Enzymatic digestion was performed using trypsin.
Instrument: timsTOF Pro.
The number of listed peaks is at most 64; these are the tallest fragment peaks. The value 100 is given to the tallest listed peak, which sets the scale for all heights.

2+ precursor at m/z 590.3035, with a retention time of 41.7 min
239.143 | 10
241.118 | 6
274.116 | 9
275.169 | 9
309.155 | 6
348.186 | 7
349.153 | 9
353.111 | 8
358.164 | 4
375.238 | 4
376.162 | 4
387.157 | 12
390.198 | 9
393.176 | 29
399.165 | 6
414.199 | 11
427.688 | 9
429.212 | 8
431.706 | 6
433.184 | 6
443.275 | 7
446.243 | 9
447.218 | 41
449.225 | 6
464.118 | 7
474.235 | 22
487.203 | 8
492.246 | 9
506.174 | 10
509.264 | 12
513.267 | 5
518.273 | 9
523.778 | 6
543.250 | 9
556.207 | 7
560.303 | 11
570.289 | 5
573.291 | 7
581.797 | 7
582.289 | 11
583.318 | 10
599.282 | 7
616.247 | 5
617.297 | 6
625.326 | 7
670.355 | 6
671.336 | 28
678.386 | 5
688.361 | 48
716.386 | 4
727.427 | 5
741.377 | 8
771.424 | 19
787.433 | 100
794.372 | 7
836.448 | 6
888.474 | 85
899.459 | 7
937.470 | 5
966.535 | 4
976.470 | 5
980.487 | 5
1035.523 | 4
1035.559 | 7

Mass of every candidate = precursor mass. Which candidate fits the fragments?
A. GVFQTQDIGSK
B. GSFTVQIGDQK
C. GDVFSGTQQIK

GSFTVQIGDQK, option B. b and y ions that find a matching peak: 0 for A, 11 for B and 0 for C.

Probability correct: 0.99
Identified fragments: 787.433 = y7 | 888.474 = y8 | 688.361 = y6 | 447.218 = y4 | 393.176 = b4 | 671.336 = y6-NH3 | 474.235 = b5-H2O | 509.264 = y9-H2O^2 | 560.303 = y5 | 414.199 = QIGD internal | 274.116 = b3-H2O | 518.273 = y9^2 | 275.169 = y2 | 390.198 = y3 | 492.246 = b5 | 429.212 = y4-H2O | 1035.559 = y9 | 581.797 = parent-NH3^2 | 670.355 = y6-H2O